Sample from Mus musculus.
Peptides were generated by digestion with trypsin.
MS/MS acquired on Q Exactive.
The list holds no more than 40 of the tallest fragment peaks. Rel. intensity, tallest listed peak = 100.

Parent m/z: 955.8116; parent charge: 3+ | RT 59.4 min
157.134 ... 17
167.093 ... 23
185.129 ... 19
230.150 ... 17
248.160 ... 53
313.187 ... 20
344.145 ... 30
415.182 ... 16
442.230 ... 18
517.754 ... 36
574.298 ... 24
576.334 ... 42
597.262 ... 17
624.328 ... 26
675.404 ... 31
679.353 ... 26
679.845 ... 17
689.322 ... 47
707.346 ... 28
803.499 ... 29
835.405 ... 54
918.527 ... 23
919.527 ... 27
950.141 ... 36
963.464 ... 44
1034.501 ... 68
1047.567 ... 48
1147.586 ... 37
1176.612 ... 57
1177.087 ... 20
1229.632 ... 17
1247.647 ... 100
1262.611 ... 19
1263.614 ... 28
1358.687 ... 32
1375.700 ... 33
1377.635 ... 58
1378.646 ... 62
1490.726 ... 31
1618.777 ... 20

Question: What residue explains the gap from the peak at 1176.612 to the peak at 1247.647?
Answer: The gap comes to 71.035. The residue that fits is alanine (A), residue mass 71.037.

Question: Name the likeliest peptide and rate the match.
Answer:
1. ALQEAH[+57.0215]QQALDDLQAEEDKVNTLTK (0.90)

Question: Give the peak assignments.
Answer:
y11 1247.647
b9 1034.501
b12 M+1 1378.646
b12 1377.635
y10 1176.612
b7 835.405
y2 248.160
y9 1047.567
b12^2 689.322
b8 963.464
y5 576.334
b10 1147.586
prec-NH3^3 950.141
b9^2 517.754
y12 1375.700
y12-NH3 1358.687
b13 1490.726
y6 675.404
LDD internal 344.145
y7 803.499
b11 M+1 1263.614
b6 707.346
y12-H2O^2 679.353
y11^2 624.328
b10^2 574.298
y8 918.527
b3 313.187
b14 1618.777
y20^2 1177.087
b2 185.129
b11 1262.611
b4 442.230
a2 157.134
y12-NH3^2 679.845
y11-H2O 1229.632
y2-H2O 230.150
ALDD internal 415.182

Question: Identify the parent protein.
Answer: Myosin-6 (Myh6, Q02566), residues 1000 to 1024 (not unique: other genes encoding it, 1).